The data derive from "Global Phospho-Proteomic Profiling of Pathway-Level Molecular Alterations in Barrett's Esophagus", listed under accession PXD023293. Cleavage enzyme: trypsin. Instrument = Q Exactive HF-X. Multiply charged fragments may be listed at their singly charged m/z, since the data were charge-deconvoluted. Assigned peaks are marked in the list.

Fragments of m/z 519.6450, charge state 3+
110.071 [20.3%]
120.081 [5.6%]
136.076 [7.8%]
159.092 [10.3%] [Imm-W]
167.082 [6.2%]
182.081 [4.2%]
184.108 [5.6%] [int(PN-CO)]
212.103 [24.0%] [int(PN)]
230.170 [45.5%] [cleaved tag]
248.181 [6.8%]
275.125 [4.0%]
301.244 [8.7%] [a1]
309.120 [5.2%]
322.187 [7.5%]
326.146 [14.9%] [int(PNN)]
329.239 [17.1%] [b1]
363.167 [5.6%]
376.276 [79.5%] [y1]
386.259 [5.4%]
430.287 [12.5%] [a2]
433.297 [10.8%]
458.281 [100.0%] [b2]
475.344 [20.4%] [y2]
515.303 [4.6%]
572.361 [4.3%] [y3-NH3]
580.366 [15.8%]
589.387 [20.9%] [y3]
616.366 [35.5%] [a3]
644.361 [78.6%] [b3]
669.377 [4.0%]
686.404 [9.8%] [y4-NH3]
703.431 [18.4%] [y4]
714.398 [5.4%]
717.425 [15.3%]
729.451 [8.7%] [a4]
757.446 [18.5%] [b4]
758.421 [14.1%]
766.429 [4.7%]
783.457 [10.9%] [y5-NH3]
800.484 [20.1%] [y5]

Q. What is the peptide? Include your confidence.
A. (+229.16)-VEWIPNNVK(+229.16) (prob. 99%)